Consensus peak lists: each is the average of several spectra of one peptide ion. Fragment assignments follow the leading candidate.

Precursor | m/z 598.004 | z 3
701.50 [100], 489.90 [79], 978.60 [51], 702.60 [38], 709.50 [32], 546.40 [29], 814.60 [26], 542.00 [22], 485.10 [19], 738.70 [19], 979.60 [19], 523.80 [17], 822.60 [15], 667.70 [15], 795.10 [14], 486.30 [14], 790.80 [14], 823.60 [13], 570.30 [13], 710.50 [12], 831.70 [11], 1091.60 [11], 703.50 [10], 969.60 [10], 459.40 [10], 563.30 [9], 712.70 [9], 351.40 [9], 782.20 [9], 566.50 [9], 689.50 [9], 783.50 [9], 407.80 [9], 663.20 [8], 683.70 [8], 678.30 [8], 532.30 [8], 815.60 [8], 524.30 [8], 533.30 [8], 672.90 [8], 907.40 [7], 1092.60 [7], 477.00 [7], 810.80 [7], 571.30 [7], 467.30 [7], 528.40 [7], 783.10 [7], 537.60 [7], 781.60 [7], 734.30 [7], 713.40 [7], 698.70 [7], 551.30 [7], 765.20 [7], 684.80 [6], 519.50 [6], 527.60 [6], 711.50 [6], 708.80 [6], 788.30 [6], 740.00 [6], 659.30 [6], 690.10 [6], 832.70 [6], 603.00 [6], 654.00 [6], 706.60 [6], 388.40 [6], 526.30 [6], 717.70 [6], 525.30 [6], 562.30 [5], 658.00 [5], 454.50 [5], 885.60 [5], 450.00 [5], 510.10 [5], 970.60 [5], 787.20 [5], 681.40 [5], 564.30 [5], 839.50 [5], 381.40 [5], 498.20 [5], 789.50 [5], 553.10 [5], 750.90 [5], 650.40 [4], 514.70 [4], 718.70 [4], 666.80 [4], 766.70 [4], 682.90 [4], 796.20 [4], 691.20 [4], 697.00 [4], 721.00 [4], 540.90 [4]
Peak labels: 388.40 is y4; 459.40 is y5; 701.50 is y7; 351.40 is y7++; 814.60 is y8; 407.80 is y8++; 885.60 is y9; 381.40 is b3; 978.60 is b9; 489.90 is b9++; 1091.60 is b10; 546.40 is b10++; 667.70 is b12++; 738.70 is b14++; 795.10 is b15++; 702.60 is y7 iso1; 815.60 is y8 iso1; 979.60 is b9 iso1; 1092.60 is b10 iso1
Assignment: Q(pyro)RIPLSDNAIIEAALGK, probability 99%
Molecular formula: C79H134N22O25; Intensity explained: 42%; Cleavages seen: 8 of 16; Organism: Schizosaccharomyces pombe; Residues whose order the peaks leave open: Q1-I3, P4-N8, I11-E12, G16-K17

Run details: The sample was taken from Schizosaccharomyces pombe. Method used for fragmentation: CID. Fragment m/z values are accurate only to about 0.5.